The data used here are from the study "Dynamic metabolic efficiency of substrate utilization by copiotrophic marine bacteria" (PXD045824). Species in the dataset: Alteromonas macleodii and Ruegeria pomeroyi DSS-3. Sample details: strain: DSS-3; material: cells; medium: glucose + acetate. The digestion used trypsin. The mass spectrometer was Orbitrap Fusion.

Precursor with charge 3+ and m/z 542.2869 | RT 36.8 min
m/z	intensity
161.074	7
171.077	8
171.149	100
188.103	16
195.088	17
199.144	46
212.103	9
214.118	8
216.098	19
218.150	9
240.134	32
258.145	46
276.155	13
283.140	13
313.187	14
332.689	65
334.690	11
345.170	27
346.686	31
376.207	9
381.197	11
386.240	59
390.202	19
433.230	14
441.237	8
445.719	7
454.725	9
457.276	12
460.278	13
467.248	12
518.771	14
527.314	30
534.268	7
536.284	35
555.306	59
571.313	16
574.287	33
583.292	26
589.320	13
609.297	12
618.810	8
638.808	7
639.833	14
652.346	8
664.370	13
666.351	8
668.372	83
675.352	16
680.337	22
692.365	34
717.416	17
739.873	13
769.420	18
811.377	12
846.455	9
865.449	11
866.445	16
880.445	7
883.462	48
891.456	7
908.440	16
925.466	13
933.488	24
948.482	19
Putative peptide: GMRPIHSEKELAEK (99%)
Elemental formula: C69H117N21O22S; Monoisotopic mass: 1623.8403 Da; Cleavages seen: 10 of 13; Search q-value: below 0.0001; Protein match: Pyruvate carboxylase (pyc, Q5LU87); Protein positions: 170-183; Protein's organism: Ruegeria pomeroyi; Observed mass: 1623.839 Da; Order not fixed by the main ion series: G1-R3, P4-I5
Matched peaks: 161.074 -> a2 | 258.145 -> y2-H2O | 276.155 -> y2 | 345.170 -> b3 | 346.686 -> b6(2+) | 381.197 -> b7-H2O(2+) | 390.202 -> b7(2+) | 445.719 -> b8-H2O(2+) | 454.725 -> b8(2+) | 460.278 -> y4 | 467.248 -> y8(2+) | 518.771 -> b9(2+) | 527.314 -> a5 | 536.284 -> parent-H2O(3+) | 555.306 -> b5 | 571.313 -> y5-H2O | 574.287 -> b10-H2O(2+) | 583.292 -> b10(2+) | 589.320 -> y5 | 639.833 -> b11(2+) | 664.370 -> a6 | 666.351 -> b12-H2O(2+) | 675.352 -> b12(2+) | 692.365 -> b6 | 717.416 -> y6 | 739.873 -> b13(2+) | 846.455 -> y7 | 880.445 -> a8 | 908.440 -> b8 | 933.488 -> y8
Another precursor seems to contribute: VVNTPNAPAAK, charge 2, m/z 541.30; its peaks: 199.144 -> b2 | 218.150 -> y2 | 313.187 -> b3 | 386.240 -> y4 | 457.276 -> y5 | 668.372 -> y7 | 769.420 -> y8 | 883.462 -> y9